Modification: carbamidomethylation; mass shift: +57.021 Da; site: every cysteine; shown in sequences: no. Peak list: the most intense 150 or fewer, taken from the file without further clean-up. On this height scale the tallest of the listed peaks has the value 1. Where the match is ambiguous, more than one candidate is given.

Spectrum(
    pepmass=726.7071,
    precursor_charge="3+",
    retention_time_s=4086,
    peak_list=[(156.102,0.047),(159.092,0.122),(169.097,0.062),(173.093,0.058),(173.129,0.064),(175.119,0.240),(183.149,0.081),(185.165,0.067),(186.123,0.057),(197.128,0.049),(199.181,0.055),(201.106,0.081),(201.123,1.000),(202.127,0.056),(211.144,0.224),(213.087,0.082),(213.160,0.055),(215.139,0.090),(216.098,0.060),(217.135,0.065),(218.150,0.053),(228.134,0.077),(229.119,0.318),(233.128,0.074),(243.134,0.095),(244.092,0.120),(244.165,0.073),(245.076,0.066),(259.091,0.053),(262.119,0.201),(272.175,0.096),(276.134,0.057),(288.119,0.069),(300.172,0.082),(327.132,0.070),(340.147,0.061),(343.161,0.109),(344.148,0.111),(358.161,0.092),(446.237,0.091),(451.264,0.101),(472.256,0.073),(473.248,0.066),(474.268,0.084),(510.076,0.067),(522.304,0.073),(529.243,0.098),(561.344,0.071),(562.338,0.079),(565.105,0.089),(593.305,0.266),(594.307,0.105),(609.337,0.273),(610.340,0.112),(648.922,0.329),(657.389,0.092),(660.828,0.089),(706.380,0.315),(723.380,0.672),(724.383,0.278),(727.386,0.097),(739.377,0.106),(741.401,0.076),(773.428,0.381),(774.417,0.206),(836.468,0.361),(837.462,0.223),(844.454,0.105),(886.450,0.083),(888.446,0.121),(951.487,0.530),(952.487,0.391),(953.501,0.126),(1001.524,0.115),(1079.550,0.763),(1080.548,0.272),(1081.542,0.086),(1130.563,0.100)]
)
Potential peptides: {"IWNDPLFNVQDINSALYR": 0.99}
Explained intensity: 41%
Bonds covered: 12 of 17
Protein's organism: Homo sapiens
Residues the ladder does not order: I1-W2, N3-D4, P5-L6, N8-V9, L16-Y17
Peak assignments:
* 1079.55 = y9
* 723.38 = y6
* 951.49 = y8
* 952.49 = y8 isotope
* 836.47 = y7
* 724.38 = y6 isotope
* 609.34 = y5
* 1080.55 = y9 isotope
* 175.12 = y1
* 159.09 = immonium W
* 610.34 = y5 isotope
* 343.16 = int. VQD
* 739.38 = b6
* 451.26 = y3
* 529.24 = b4
* 272.18 = a2
* 1081.54 = y9 2nd isotope
* 886.45 = b7
* 300.17 = b2
* 522.30 = y4
* 472.26 = int. PLFN
* 327.13 = int. NDP

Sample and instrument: The analysed material came from Homo sapiens. The study asks how SIRT6 and the anaphase-promoting complex (APC/C) regulate each other during mitosis. HEK293T cells stably expressing FLAG-tagged SIRT6 or an empty vector were arrested in mitosis with paclitaxel, and anti-FLAG immunoprecipitates were analysed by affinity purification mass spectrometry to find SIRT6 interaction partners. Sample conditions: strain: HEK293T; material: cells; treatment: paclitaxel (mitotic arrest); time: mitosis; medium: DMEM with 10% fetal bovine serum; extract: anti-FLAG immunoprecipitation, in-gel digest. Digestion: trypsin. Acquisition: HCD on Q Exactive HF.